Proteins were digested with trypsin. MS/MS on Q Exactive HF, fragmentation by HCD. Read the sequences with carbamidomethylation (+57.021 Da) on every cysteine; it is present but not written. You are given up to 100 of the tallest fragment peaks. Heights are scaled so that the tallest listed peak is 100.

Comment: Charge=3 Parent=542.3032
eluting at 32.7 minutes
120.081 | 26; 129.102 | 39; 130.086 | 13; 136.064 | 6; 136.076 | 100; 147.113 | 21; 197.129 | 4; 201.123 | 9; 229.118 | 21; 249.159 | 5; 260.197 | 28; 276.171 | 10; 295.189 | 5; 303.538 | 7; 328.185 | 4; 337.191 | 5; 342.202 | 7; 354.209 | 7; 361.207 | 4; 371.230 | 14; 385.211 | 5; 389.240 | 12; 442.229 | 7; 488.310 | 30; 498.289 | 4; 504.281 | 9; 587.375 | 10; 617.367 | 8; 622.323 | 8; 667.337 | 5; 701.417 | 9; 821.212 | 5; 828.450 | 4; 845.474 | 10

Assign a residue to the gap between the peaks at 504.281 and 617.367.
A difference of 113.086 is observed; it matches leucine or isoleucine (L/I), residue mass 113.084.

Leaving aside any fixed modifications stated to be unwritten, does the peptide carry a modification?
No, nothing to report.

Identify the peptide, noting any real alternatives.
FKIDLYGSNVVEIK, confident

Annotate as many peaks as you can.
136.08  imm(Y)
129.10  y1-18
488.31  y4
260.20  y2
120.08  imm(F)
147.11  y1
229.12  int ID
371.23  y3-18
130.09  y1-17
389.24  y3
587.38  y5
845.47  y8
276.17  b2
201.12  int ID-28
504.28  b4
701.42  y6
617.37  b5
342.20  int IDL
442.23  int NVVE
828.45  y8-17
328.19  int VVE

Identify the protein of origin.
Polar tube protein 2 (H312_03393, A0A059EWU7), residues 173 to 186.

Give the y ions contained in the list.
y1, y2, y3, y4, y5, y6 and y8.

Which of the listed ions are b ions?
b2, b4 and b5.

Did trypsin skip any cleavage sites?
1, on the C-terminal side of K2.